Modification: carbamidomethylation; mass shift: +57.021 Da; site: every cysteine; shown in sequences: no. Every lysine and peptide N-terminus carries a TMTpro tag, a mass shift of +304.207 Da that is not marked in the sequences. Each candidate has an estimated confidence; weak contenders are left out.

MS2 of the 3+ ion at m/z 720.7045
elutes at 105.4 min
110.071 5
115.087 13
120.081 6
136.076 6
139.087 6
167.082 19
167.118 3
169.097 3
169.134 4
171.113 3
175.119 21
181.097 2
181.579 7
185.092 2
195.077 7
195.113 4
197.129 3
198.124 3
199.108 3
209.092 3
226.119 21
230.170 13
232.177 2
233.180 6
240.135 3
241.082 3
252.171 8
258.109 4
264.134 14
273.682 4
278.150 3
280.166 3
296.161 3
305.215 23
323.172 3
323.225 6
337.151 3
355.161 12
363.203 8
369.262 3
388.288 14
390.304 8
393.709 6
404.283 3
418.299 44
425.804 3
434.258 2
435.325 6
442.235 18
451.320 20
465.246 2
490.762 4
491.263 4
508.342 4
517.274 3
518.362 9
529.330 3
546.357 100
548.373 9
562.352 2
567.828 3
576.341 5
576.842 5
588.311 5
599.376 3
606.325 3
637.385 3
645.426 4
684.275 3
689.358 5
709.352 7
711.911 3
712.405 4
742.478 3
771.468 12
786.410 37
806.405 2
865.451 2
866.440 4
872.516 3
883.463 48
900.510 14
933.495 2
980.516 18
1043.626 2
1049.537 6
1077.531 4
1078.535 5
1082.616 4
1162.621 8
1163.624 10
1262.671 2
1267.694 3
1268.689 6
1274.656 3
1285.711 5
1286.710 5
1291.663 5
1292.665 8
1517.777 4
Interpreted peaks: 167.118 = internal PP-CO | 171.113 = internal PT-CO | 175.119 = y1 | 181.097 = internal PT-H2O | 195.113 = internal PP | 198.124 = internal QP-CO | 199.108 = internal PT | 226.119 = internal QP | 258.109 = internal QE | 278.150 = internal PPT-H2O | 296.161 = internal PPT | 305.215 = tag ion | 337.151 = internal PQE-H2O | 355.161 = internal PQE | 390.304 = a1 | 393.709 = y7++ | 418.299 = b1 | 442.235 = y8++ | 490.762 = y9++ | 491.263 = y9++ isotope | 517.274 = y4 | 518.362 = a2 | 529.330 = b2-NH3 | 546.357 = b2 | 588.311 = y5 | 689.358 = y6 | 771.468 = b4 | 786.410 = y7 | 865.451 = y8-H2O | 866.440 = y8-NH3 | 872.516 = a5 | 883.463 = y8 | 900.510 = b5 | 980.516 = y9 | 1049.537 = y10-H3PO4 | 1082.616 = b7-H3PO4 | 1162.621 = y11-H3PO4 | 1163.624 = y11-H3PO4 isotope | 1291.663 = y12-H3PO4
Rank 1: LQPQEIS(+79.97)PPPTANLDR
Match confidence: 0.99
PTMs: phosphorylation on S7
Chemical formula: C85[13C]7H152N23[15N]2O32P
Calculated mass: 2159.0948 Da
Precursor mass error: -1.5 ppm
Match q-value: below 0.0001

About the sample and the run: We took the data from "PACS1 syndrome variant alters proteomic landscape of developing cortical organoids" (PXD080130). The sample originates from Homo sapiens. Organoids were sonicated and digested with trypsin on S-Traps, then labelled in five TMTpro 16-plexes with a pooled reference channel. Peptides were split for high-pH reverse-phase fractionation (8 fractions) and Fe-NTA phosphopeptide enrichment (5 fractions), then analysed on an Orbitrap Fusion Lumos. Experimental condition: material: cortical organoids. The protease here was trypsin. MS instrument: Orbitrap Fusion Lumos | fragmentation: HCD.